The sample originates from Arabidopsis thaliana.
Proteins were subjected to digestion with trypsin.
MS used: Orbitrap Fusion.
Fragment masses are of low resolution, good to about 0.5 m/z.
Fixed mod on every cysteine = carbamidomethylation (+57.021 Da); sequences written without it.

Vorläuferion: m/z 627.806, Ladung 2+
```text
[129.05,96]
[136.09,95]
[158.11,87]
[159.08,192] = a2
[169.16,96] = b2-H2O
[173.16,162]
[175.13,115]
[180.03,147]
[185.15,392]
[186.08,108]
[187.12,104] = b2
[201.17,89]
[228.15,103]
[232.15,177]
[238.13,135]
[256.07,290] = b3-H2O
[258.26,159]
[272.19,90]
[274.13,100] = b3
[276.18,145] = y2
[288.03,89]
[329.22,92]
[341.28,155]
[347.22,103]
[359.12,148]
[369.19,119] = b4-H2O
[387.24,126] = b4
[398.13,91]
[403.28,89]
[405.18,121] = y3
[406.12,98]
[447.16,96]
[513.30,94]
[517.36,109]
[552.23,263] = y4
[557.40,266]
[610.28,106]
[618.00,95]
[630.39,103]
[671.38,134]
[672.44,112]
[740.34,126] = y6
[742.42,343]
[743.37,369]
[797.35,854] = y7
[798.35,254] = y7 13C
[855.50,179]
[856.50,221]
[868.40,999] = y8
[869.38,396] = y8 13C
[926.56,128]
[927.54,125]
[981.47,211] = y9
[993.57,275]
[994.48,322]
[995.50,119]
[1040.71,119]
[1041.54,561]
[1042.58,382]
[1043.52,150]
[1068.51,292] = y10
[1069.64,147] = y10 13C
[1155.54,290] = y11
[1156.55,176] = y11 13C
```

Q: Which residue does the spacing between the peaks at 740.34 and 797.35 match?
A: The gap amounts to 57.01; the matching residue is glycine (G) at residue mass 57.02.

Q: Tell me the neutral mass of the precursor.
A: 1253.597 Da, i.e. (m/z − 1.00728) × 2.

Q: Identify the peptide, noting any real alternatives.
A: VSSLAGGMFEEK (0.99)